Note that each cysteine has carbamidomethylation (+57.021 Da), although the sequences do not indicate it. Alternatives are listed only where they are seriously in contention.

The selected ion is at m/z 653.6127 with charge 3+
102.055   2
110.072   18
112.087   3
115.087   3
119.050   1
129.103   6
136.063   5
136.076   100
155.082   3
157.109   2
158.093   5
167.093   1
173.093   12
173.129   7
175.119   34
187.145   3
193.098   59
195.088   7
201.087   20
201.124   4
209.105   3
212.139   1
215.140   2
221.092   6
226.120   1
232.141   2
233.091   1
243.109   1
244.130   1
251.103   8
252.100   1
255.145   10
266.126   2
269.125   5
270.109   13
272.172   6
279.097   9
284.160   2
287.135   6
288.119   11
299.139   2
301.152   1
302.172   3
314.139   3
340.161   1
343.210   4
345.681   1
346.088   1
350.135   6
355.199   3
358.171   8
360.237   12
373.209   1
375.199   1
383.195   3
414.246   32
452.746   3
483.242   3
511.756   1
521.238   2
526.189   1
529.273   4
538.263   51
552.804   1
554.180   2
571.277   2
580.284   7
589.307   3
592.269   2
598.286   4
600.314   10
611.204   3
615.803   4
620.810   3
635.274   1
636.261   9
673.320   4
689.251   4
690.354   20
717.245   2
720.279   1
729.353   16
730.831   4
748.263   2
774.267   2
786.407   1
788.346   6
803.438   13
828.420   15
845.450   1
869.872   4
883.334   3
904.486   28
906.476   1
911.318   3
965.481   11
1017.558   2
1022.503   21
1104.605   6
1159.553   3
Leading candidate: GYYDDDAHGHVEADAAPR
How sure: 0.99
Modified residues: none
Chemical formula: C83H115N25O31
Monoisotopic mass: 1957.8191 Da
Precursor mass error: -1.4 ppm
Share of listed intensity explained: 61%
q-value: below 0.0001
Taxon: Neurospora crassa
Marked peaks: {"y1 +R": 175.12, "y2 +P": 272.17, "y3 +A": 343.21, "y4 +A": 414.25, "y5 +D": 529.27, "y6 +A": 600.31, "y7 +E": 729.35, "y8 +V": 828.42, "y9 +H": 965.48, "y9++": 483.24, "y10 +G": 1022.50, "y10++": 511.76, "y11 +H": 1159.55, "y11++": 580.28, "y12++ +A": 615.80, "y13++ +D": 673.32, "y14++ +D": 730.83, "y15++ +D": 788.35, "y16++ +Y": 869.87, "b2 +GY": 221.09, "y1-H2O": 157.11, "y1-NH3": 158.09, "y2-NH3": 255.15, "y11-H2O++": 571.28, "a2": 193.10, "int. HG-CO": 167.09, "int. EA-CO": 173.09, "int. HG": 195.09, "int. EA": 201.09, "int. AH": 209.11, "int. YD-CO": 251.10, "int. AHG": 266.13, "int. YD": 279.10, "int. DDD": 346.09, "imm(E)": 102.06, "imm(H)": 110.07, "imm(R-NH3)": 112.09, "imm(Y)": 136.08}

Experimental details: Taxonomy: Neurospora crassa. Conditions of this sample: strain: FGSC 2489; genotype: wild type; medium: Vogel's salts, pre-grown on 2% sucrose; treatment: D-galacturonic acid + L-rhamnose; dose: 1 mM each; time: 2 minute. The protein sample was treated with trypsin for digestion. The spectra were recorded on Q Exactive.